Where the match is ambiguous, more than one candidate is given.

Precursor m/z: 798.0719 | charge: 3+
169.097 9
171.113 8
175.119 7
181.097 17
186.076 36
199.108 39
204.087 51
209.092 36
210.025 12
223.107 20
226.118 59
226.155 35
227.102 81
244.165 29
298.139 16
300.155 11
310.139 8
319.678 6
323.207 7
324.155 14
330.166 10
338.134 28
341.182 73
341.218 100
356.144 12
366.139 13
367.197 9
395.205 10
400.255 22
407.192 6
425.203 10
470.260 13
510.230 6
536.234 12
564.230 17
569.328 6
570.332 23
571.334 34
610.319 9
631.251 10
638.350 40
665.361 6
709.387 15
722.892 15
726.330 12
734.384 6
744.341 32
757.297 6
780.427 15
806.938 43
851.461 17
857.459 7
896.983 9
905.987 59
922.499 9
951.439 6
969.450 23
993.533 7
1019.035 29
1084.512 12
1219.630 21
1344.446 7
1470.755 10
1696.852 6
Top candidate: EPEPEPTPAPKPEAAAAAPAEPPK
Estimated confidence: 0.99
Mods: none | Chemical formula: C107H166N26O36 | Precursor error: -0.8 ppm | Explained intensity: 58% | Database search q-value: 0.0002 | Source protein: Enoyl reductase (ER) domain-containing protein (PLOB_00011468, A0ABN8QZ56) | Position in protein: 376-399 | Organism: Porites lobata | Precursor neutral mass: 2391.194 Da | Stretches of unproven order: E1-P2, P4-E5, P8-A9, P10-K11, P12-E13, P19-A20, P23-K24
Explained peaks:
341.218 y3
227.102 b2
905.987 y19^2
806.938 y17^2
638.350 y6
199.108 a2
209.092 b2-18
226.155 y2-18
1019.035 y21^2
244.165 y2
338.134 b3-18
1219.630 y13
851.461 y9
564.230 b5-18
298.139 PEA internal
780.427 y8
722.892 y15^2
709.387 y7
324.155 PEP internal
470.260 y4
356.144 b3
425.203 PEPT internal
367.197 PTPA internal
169.097 PA internal
610.319 y13^2
896.983 y19-18^2
922.499 y10
171.113 y3^2
993.533 y11
323.207 y3-18
857.459 y18^2
319.678 y6^2
665.361 y14-18^2

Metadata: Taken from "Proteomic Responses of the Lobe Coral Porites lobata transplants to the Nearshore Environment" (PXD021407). Sample organism: Porites lobata. Sample details: material: coral fragment; extract: host S9 post-mitochondrial protein fraction, tryptic digest. Proteins were cut into peptides with trypsin. Mass spectrometer Q Exactive, fragmentation HCD.